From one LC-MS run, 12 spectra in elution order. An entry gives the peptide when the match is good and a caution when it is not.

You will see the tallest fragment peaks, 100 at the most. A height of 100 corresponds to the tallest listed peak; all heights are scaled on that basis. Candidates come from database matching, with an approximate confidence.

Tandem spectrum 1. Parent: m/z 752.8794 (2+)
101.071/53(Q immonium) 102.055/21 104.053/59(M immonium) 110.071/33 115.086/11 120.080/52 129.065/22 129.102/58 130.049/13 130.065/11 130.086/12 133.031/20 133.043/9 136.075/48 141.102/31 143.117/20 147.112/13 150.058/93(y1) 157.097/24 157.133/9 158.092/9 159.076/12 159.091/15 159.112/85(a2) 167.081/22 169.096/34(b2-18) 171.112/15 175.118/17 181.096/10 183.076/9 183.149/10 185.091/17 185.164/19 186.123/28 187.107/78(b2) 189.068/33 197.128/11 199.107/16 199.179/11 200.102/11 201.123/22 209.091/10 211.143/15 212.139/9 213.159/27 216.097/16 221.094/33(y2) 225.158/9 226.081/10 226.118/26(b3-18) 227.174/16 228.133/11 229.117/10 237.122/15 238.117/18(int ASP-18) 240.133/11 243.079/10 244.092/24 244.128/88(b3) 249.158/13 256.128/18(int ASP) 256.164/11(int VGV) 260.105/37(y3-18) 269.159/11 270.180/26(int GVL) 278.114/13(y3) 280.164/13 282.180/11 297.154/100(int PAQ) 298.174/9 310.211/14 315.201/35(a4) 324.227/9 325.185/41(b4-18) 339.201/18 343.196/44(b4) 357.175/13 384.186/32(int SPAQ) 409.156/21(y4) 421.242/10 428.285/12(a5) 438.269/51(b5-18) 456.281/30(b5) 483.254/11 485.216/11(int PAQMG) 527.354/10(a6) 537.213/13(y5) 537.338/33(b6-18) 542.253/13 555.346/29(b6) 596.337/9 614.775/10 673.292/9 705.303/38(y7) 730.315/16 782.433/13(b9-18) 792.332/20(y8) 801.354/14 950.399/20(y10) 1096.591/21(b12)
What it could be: {"SVGVLVSASPAQMGAM": "99%"}

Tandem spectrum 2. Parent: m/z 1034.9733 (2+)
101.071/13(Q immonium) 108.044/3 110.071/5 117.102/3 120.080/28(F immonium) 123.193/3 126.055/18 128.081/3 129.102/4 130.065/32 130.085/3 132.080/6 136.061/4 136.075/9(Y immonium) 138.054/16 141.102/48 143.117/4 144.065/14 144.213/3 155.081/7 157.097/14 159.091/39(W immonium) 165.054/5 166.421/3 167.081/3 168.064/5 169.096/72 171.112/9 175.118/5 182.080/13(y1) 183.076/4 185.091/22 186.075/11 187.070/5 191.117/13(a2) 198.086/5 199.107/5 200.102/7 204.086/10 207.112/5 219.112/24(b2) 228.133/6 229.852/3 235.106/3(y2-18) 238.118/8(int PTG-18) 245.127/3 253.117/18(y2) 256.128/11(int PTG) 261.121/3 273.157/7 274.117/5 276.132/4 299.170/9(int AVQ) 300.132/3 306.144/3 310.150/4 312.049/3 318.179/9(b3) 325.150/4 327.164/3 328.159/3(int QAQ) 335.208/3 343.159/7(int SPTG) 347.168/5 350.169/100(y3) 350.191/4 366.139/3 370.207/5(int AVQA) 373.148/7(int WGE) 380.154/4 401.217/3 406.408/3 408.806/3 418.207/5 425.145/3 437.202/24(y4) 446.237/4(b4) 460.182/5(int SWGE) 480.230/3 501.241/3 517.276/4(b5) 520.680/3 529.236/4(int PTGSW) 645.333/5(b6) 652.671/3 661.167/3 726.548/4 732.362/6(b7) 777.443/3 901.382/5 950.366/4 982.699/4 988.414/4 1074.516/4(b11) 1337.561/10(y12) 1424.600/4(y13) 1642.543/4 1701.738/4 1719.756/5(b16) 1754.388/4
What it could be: {"FAVQAQSPTGSWGEWSPAY": "99%"}

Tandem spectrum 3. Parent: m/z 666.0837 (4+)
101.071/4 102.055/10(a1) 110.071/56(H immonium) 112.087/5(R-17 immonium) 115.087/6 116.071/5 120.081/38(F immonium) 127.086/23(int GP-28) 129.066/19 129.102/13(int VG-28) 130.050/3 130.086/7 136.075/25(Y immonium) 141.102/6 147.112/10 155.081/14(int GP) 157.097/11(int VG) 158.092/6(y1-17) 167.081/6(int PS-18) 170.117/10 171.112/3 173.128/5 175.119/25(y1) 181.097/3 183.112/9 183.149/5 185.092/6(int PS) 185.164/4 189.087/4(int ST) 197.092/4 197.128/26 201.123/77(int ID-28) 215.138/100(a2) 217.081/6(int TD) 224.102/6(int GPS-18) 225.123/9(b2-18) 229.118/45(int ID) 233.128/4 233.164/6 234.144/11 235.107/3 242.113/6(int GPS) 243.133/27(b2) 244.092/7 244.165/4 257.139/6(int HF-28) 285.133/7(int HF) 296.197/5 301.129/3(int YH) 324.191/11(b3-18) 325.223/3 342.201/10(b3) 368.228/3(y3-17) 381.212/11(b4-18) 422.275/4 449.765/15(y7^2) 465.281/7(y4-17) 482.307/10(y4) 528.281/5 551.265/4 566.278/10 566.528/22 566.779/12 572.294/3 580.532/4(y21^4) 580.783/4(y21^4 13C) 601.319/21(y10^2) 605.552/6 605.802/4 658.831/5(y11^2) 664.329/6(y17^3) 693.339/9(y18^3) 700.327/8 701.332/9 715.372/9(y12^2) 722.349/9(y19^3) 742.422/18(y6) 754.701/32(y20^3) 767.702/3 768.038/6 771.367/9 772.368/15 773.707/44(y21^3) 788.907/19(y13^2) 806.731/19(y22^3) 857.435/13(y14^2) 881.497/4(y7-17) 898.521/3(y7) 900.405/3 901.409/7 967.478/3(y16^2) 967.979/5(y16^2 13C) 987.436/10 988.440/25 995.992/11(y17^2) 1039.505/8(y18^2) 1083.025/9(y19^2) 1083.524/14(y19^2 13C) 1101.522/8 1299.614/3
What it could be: {"EIVGPSSGGYHFIDSTDRPYPPLR picked at isotope +1": "99%"}

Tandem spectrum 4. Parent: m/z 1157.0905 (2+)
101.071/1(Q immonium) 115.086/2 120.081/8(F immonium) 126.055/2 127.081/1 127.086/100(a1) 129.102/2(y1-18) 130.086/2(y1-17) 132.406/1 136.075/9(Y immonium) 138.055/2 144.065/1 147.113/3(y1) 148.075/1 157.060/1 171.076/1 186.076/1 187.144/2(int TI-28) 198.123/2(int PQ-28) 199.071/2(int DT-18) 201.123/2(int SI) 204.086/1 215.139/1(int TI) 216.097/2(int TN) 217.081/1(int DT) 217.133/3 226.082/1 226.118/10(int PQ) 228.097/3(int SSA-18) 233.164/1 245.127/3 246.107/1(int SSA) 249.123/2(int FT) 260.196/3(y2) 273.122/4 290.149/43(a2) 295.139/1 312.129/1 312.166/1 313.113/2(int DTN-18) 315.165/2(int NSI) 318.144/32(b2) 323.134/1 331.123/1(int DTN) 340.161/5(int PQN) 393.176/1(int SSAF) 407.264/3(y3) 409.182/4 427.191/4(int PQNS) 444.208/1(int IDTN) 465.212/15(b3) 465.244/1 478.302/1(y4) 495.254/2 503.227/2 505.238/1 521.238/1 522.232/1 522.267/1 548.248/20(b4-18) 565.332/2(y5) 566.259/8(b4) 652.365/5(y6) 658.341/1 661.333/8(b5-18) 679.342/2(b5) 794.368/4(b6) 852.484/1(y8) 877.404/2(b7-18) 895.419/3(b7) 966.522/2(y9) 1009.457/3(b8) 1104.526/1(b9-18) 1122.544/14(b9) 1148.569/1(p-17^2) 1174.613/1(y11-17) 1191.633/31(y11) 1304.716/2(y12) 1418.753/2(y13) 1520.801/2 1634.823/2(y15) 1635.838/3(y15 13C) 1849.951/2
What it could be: {"(+57.02)-PYFTIDTNIPQNSISSAFLK": "75%", "something else": "25%"}

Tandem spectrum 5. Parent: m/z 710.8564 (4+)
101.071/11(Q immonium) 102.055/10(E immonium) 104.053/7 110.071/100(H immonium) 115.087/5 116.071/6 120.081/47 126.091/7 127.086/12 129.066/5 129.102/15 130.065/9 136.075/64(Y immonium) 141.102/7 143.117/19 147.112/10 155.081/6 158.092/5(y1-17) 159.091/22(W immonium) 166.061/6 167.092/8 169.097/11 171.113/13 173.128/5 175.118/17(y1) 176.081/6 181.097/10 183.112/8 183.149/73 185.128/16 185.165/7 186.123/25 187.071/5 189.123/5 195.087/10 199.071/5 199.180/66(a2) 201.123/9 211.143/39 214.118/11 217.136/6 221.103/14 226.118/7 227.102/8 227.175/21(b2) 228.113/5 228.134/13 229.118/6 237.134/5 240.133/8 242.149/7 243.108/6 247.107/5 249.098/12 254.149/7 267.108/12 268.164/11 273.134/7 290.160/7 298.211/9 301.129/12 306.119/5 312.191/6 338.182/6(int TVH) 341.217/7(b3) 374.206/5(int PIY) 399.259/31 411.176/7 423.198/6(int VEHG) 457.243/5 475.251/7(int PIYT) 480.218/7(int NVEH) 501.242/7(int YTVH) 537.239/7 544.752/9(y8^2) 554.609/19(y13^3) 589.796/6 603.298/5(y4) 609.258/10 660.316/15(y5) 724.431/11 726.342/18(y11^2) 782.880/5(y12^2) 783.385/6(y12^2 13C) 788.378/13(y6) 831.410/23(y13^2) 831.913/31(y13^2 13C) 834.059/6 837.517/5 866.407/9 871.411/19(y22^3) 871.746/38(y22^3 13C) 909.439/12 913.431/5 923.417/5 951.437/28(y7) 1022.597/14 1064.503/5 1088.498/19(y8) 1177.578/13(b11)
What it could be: {"IINVEHGLDGEPIYTVHYQGWNQR picked at isotope +2": "90%"}

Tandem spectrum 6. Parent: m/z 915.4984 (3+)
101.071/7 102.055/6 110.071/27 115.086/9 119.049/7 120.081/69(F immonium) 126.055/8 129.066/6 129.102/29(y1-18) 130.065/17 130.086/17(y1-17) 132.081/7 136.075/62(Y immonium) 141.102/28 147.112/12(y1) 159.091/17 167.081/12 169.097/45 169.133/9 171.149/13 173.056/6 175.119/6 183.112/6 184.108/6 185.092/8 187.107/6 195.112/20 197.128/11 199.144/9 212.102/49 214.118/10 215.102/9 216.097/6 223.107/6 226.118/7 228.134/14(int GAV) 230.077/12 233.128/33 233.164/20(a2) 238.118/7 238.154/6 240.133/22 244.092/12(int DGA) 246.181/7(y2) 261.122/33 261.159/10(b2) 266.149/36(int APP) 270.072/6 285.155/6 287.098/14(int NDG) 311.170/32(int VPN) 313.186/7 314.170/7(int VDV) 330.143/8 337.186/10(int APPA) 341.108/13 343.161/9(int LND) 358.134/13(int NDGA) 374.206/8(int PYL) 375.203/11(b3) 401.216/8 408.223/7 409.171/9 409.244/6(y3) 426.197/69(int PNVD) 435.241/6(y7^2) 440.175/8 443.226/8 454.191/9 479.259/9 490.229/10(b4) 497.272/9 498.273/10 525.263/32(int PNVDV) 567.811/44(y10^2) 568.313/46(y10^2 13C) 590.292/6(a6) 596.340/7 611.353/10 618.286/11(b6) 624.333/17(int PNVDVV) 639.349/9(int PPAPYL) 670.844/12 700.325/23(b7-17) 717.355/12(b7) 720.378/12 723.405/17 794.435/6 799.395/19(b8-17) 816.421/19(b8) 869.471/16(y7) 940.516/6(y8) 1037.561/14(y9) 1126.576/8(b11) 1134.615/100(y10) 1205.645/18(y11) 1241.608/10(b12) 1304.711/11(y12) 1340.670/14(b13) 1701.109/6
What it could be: {"FLNDGAVVPNVDVVVAPPAPYLSYVK picked at isotope +1": "99%"}

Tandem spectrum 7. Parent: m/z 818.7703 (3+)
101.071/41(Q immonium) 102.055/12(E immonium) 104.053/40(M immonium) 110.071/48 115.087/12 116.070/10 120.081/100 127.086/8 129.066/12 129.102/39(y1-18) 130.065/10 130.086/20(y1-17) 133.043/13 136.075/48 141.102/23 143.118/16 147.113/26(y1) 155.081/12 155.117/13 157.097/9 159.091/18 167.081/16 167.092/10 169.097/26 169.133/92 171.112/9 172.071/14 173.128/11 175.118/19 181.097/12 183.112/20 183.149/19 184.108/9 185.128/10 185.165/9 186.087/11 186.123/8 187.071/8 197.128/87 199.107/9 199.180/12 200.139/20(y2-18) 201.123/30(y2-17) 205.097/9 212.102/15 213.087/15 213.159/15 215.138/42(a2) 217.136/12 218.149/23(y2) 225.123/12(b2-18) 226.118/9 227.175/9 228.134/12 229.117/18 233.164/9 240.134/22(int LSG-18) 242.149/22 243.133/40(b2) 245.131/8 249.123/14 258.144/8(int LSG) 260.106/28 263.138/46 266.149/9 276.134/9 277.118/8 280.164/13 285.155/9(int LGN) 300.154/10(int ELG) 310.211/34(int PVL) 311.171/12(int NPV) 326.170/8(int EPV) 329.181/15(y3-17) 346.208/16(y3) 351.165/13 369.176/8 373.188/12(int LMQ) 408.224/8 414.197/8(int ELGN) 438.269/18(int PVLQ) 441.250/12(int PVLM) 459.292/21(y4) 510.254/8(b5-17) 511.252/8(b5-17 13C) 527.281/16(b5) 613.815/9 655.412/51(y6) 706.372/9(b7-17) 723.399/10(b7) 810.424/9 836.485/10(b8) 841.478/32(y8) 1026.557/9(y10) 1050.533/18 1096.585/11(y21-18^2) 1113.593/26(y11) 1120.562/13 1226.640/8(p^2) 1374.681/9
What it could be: {"IELGNPVLMQMLSGQGEPVLQAK picked at isotope +2": "99%"}

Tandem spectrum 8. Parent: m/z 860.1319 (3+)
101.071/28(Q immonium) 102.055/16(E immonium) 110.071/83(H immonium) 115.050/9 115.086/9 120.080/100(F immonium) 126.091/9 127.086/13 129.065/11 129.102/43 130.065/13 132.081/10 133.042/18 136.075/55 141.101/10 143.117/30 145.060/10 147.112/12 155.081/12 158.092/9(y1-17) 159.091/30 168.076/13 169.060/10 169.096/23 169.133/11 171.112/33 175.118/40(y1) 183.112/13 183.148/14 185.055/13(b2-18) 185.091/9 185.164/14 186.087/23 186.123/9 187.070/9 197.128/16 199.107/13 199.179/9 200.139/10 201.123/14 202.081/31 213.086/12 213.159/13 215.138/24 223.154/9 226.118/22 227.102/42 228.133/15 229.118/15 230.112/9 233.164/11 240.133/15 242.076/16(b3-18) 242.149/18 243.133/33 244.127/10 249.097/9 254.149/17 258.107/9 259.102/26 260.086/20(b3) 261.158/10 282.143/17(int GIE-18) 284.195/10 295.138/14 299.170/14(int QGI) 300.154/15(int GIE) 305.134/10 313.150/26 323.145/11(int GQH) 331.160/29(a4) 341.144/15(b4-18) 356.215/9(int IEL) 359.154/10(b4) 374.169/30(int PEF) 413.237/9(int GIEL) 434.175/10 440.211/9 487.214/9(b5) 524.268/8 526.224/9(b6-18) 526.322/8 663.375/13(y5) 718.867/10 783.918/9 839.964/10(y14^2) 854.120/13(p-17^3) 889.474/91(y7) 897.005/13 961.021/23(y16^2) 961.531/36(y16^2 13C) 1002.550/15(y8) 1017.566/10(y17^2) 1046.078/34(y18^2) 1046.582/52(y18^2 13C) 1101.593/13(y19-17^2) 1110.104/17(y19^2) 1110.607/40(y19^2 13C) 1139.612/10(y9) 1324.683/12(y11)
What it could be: {"SN(+0.98)GVQGIELLIQGQHIPEFIVER picked at isotope +1": "85%", "something else": "15%"}

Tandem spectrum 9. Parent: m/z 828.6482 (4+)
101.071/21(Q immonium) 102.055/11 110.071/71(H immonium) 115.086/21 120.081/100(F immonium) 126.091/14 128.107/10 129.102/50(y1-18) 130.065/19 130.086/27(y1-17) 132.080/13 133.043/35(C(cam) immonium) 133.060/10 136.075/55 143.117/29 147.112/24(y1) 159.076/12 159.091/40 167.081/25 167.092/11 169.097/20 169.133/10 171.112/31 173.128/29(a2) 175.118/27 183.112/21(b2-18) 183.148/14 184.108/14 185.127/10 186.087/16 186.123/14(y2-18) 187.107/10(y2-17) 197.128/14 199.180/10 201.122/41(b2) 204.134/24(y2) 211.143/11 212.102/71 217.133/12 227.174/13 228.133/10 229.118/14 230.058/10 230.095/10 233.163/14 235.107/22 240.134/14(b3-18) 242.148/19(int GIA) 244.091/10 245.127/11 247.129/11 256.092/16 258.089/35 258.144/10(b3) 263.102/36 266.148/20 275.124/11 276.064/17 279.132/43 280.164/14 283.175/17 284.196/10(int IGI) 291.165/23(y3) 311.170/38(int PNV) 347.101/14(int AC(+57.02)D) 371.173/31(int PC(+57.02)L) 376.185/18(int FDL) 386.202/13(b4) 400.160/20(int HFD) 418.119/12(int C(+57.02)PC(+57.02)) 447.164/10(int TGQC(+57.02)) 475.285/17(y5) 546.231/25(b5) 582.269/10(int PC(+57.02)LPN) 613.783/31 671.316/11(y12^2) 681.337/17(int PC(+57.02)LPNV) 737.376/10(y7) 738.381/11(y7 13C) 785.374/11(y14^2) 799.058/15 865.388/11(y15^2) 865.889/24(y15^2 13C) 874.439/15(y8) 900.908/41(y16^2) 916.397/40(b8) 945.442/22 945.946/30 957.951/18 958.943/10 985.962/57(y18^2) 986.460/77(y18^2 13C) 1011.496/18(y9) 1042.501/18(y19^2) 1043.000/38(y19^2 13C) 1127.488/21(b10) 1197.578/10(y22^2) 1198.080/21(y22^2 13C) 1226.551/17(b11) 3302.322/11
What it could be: {"VTGQC(+57.02)PC(+57.02)LPNVIGIAC(+57.02)DLC(+57.02)AVHHFDLASGK picked at isotope +2": "99%"}

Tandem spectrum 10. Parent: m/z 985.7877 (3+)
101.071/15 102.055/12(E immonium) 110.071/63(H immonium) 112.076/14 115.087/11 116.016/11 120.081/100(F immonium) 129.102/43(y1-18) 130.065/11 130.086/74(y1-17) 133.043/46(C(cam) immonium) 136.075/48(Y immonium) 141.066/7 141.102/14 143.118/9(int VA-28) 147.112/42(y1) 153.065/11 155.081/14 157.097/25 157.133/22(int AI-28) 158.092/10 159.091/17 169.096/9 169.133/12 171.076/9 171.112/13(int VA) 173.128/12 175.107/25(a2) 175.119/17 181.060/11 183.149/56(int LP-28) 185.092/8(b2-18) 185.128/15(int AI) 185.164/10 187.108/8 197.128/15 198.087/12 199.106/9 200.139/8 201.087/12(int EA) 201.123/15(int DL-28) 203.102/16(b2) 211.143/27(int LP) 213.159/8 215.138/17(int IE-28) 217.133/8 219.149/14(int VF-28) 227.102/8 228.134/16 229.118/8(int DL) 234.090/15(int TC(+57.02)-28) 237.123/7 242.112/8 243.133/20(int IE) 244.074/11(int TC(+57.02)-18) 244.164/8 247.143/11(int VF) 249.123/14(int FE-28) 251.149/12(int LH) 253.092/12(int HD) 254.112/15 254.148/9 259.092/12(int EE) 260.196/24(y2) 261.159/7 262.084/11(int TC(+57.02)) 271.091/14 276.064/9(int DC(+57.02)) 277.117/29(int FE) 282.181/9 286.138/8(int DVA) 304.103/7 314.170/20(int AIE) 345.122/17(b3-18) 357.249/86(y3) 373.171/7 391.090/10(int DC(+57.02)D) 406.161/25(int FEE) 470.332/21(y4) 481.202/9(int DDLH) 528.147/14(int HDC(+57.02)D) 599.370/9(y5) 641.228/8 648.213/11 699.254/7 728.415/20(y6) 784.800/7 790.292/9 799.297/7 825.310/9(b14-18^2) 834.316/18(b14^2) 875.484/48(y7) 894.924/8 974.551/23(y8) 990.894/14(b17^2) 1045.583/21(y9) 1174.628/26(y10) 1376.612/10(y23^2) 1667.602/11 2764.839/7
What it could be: {"TTC(+57.02)TYDDLHDC(+57.02)DVAIEAVFEELPLK picked at isotope +1": "99%"}

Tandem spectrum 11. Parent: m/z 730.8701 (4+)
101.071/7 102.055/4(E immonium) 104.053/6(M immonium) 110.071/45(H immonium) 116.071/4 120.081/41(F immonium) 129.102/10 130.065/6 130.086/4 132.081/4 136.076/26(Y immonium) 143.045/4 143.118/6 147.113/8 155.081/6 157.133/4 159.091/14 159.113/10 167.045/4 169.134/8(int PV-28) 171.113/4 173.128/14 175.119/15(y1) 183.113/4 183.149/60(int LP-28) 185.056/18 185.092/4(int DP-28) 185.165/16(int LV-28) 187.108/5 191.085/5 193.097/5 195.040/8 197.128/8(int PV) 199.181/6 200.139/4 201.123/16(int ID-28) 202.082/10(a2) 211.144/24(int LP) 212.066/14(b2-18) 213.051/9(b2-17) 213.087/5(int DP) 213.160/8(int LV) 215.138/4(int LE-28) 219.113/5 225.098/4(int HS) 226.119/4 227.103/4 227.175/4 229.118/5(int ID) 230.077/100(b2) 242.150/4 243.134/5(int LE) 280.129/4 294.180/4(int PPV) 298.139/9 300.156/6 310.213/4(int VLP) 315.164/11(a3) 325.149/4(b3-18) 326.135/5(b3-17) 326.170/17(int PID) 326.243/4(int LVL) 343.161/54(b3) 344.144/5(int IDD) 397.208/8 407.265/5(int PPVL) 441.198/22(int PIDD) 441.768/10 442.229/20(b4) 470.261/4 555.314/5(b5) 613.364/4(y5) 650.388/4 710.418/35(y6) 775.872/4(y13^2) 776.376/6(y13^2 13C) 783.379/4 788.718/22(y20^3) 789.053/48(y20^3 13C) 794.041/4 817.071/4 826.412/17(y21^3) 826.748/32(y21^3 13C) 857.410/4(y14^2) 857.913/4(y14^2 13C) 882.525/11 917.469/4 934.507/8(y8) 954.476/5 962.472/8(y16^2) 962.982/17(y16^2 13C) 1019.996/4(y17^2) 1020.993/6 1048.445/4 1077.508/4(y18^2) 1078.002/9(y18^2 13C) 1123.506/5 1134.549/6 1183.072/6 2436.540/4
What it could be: {"DNLVLPIDDPLYSMFNHSHPPVLER picked at isotope +2": "99%"}

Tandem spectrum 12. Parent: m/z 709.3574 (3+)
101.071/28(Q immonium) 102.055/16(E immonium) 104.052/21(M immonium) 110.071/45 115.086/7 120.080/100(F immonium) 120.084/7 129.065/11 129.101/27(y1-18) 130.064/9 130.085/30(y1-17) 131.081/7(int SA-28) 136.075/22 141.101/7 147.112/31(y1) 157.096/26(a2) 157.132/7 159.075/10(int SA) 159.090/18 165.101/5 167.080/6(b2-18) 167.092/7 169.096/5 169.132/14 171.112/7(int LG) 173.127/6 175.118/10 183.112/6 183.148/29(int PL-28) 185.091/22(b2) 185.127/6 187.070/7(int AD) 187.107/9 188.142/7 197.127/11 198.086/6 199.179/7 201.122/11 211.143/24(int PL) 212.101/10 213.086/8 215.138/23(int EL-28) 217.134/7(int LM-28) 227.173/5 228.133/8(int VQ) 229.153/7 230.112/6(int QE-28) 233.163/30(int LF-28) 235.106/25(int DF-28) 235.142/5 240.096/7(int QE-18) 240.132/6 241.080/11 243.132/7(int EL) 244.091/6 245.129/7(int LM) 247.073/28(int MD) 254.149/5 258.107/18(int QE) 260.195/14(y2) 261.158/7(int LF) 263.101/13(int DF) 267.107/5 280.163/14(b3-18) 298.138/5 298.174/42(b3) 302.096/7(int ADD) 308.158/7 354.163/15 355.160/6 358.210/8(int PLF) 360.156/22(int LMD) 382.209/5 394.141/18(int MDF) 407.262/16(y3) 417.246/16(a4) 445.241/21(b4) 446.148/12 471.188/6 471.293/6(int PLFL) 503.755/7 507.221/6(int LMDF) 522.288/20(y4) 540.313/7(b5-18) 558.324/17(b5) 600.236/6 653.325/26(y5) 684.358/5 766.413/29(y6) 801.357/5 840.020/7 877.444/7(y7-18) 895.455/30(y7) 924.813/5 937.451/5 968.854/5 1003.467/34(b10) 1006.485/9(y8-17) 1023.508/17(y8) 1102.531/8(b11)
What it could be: {"SPLFLGSADDVQELMDFIK picked at isotope +1": "99%"}

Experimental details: Biological source: Brugia malayi. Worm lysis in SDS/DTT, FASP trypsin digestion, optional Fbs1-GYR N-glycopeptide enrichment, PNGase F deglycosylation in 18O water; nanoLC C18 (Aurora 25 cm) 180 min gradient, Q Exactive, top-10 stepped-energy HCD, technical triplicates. The sample: material: microfilariae; time: microfilariae; treatment: PNGase F deglycosylation in 18O water; extract: total tryptic peptides (no enrichment). Proteolytic enzyme: trypsin. Measured on Q Exactive (HCD).